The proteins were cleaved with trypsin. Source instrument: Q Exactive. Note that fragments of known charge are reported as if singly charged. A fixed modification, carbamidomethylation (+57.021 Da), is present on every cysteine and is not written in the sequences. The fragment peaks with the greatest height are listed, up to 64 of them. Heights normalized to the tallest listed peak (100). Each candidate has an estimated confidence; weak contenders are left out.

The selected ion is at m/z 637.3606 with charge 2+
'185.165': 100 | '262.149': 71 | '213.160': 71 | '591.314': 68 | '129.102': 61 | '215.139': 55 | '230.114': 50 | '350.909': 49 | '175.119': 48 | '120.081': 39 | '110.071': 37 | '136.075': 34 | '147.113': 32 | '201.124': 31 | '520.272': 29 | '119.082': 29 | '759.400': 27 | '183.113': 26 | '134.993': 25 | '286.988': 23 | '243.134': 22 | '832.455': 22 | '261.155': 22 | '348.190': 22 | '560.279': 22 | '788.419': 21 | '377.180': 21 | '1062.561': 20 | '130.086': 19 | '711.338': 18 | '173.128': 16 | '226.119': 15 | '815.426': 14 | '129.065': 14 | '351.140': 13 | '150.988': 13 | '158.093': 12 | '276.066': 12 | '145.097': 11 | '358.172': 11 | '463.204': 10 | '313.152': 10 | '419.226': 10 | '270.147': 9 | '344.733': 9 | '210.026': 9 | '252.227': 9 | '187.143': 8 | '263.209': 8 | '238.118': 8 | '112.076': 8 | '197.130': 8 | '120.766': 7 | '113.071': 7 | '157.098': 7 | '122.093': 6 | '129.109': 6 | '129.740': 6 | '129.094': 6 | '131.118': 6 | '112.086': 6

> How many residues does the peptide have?
It has 12 residues.

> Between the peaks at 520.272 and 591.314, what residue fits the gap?
The gap is 71.042, which matches alanine (A), residue mass 71.037.

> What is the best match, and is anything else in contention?
VLTQQIATASNK (0.99)

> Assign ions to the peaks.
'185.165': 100 a2 | '262.149': 71 ? | '213.160': 71 b2 | '591.314': 68 y6 | '129.102': 61 y1-H2O | '215.139': 55 ? | '230.114': 50 ? | '350.909': 49 ? | '175.119': 48 ? | '120.081': 39 ? | '110.071': 37 ? | '136.075': 34 ? | '147.113': 32 y1 | '201.124': 31 ? | '520.272': 29 y5 | '119.082': 29 ? | '759.400': 27 ? | '183.113': 26 ? | '134.993': 25 ? | '286.988': 23 ? | '243.134': 22 ? | '832.455': 22 y8 | '261.155': 22 y2 | '348.190': 22 y3 | '560.279': 22 ? | '788.419': 21 ? | '377.180': 21 ? | '1062.561': 20 ? | '130.086': 19 y1-NH3 | '711.338': 18 ? | '173.128': 16 ? | '226.119': 15 ? | '815.426': 14 y8-NH3 | '129.065': 14 ? | '351.140': 13 ? | '150.988': 13 ? | '158.093': 12 ? | '276.066': 12 ? | '145.097': 11 ? | '358.172': 11 TQQ internal | '463.204': 10 ? | '313.152': 10 ? | '419.226': 10 y4 | '270.147': 9 ? | '344.733': 9 ? | '210.026': 9 ? | '252.227': 9 ? | '187.143': 8 ? | '263.209': 8 ? | '238.118': 8 ? | '112.076': 8 ? | '197.130': 8 ? | '120.766': 7 ? | '113.071': 7 ? | '157.098': 7 ? | '122.093': 6 ? | '129.109': 6 ? | '129.740': 6 ? | '129.094': 6 ? | '131.118': 6 ? | '112.086': 6 ?

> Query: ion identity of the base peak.
That's a2 at m/z 185.165, in other words the first 2 residues (VL), charge 1+, minus CO.

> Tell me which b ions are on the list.
b2.

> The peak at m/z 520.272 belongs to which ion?
m/z 520.272 represents y5, namely the last 5 residues (TASNK), charge 1+.